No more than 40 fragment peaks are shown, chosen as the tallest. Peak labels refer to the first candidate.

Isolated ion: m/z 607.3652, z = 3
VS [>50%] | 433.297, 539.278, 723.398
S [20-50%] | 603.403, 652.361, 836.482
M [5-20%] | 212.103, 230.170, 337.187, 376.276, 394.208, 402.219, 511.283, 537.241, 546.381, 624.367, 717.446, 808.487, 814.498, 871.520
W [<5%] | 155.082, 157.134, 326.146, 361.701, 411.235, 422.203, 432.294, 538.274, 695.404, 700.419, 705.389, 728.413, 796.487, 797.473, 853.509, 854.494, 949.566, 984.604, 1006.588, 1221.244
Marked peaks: 723.40 b5; 539.28 b3; 433.30 y2; 652.36 b4; 836.48 b6; 603.40 y4; 871.52 y7; 402.22 b2; 814.50 y6; 808.49 a6; 624.37 a4; 511.28 a3; 717.45 y5; 546.38 y3; 230.17 tag ion; 376.28 y1; 212.10 internal-PN; 949.57 b7; 984.60 y8; 695.40 a5; 854.49 y7-NH3; 1006.59 b8; 326.15 internal-GPNG; 700.42 y5-NH3; 705.39 b5-H2O; 155.08 internal-GP; 797.47 y6-NH3
Possible identities:
#1 [+229.1629]-GDHIAIIGPNGIGK[+229.1629] [99%]
Theoretical neutral mass: 1819.0722 Da
Bond coverage: 12 of 13
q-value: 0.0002
Observed mass: 1819.074 Da
Order taken from the database: G1-D2

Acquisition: Sample species: Staphylococcus aureus. Sample conditions: tmt mix: ticagrelor doses and temperatures (2D thermal proteome profiling). Protease used: trypsin. Mass spectrometer: Q Exactive.